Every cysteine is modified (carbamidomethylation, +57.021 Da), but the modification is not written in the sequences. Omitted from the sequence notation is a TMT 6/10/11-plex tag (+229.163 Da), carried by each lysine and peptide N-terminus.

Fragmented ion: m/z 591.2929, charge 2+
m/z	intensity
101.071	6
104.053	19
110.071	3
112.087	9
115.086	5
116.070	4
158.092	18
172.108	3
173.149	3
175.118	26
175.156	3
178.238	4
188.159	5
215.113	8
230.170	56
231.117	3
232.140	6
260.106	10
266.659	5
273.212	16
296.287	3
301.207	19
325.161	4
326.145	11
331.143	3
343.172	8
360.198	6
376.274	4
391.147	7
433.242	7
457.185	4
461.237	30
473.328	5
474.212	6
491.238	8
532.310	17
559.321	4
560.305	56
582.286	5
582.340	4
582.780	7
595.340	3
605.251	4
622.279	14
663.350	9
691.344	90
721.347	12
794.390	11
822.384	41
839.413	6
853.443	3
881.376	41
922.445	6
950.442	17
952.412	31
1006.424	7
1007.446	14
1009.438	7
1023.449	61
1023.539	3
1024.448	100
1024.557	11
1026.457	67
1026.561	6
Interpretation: ACVMMQGR, 99%
PTMs: only the fixed ones | Bond coverage: 7 of 7 | Protein match: Purine nucleoside phosphorylase (PNP, A0ABI7XWD4) | Protein positions: 91-98 | Measured neutral mass: 1180.571 Da | Residues the ladder does not order: none
Fragment matches: 101.071: Imm-Q; 104.053: Imm-M; 112.087: Imm-R-NH3; 158.092: y1-NH3; 175.118: y1; 215.113: y2-NH3; 230.170: intact tag; 231.117: int VM; 232.140: y2; 260.106: int CV; 273.212: a1; 301.207: b1; 343.172: y3-NH3; 360.198: y3; 391.147: int CVM; 433.242: a2; 461.237: b2; 474.212: y4-NH3; 491.238: y4; 532.310: a3; 560.305: b3; 582.286: p-H2O++; 582.780: p-NH3++; 605.251: y5-NH3; 622.279: y5; 663.350: a4; 691.344: b4; 721.347: y6; 794.390: a5; 822.384: b5; 881.376: y7; 922.445: a6; 950.442: b6

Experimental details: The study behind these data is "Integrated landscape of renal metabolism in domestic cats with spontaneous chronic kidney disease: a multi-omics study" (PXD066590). The sample was prepared from Felis catus. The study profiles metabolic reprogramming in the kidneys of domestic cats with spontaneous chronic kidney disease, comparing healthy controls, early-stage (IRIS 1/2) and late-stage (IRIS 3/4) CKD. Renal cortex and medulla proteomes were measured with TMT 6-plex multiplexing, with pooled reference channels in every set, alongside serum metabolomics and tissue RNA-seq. The sample: material: kidney cortex. The sample was digested using trypsin. The instrument in this experiment was Orbitrap Fusion Lumos.